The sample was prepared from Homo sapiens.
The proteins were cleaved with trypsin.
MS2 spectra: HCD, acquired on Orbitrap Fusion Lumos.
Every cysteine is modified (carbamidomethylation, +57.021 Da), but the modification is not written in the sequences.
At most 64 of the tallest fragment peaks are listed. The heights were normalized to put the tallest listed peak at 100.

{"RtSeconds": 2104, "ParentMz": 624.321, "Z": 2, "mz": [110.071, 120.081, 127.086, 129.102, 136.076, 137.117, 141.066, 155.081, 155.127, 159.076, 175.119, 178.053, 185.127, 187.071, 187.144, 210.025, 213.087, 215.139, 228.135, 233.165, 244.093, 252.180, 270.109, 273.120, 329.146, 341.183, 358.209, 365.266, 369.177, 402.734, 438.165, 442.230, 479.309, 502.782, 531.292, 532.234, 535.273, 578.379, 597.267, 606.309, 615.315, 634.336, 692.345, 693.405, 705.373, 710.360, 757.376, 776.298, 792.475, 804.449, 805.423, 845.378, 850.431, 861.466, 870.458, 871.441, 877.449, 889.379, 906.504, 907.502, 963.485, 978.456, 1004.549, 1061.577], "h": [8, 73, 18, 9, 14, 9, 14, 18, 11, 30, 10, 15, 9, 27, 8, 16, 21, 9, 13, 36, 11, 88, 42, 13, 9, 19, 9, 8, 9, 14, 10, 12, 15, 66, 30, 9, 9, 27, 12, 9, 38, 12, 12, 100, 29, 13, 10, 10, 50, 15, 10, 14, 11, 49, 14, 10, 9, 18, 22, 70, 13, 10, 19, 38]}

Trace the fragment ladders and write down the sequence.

Precursor neutral mass is 1246.627 Da (m/z 624.321, charge state 2+).

y ladder, read from the C-terminal end, beginning with water plus a proton (19.018):
y1 155.127: +136.109 = K(+8.01)
y2 252.180: +97.053 = P
y3 365.266: +113.086 = L/I
y4 479.309: +114.043 = N
y5 578.379: +99.070 = V
y6 693.405: +115.026 = D
y7 792.475: +99.070 = V
y8 907.502: +115.027 = D
y9 1004.549: +97.047 = P
y10 1061.577: +57.028 = G
The last y ion falls 186.06 short of MH+, which corresponds to tentatively A + D, or E + G, order unknown

b series (read from the N-terminus; start 1.007, a proton):
b? 187.071: +186.064 = tentatively W, or A + D, or E + G, order unknown
b? 244.093: +57.022 = G

Result: [gap 186.064]GPDVDVNLPK[+8.0142], incomplete where a mass is shown. L = Leu or Ile.

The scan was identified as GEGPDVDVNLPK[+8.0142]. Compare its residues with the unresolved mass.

186.064: GE, 186.064 by calculation
Whole peptide: calculated 1246.628 Da, measured 1246.627.

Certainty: 99%
What each peak is: y1 (155.127); y2 (252.180); y3 (365.266); y4 (479.309); y5 (578.379); y6 (693.405); y7 (792.475); y8 (907.502); y9 (1004.549); y9²⁺ (502.782); y10 (1061.577); y10²⁺ (531.292); b2 (187.071); b3 (244.093); y1-H2O (137.117); b5-H2O (438.165); b10-H2O (978.456); a2 (159.076); prec-H2O²⁺ (615.315); internal-GP-CO (127.086); internal-GP (155.081); internal-PD (213.087); internal-NL (228.135); internal-GPD (270.109); internal-DVN (329.146); internal-GPDV (369.177); internal-DVNL (442.230)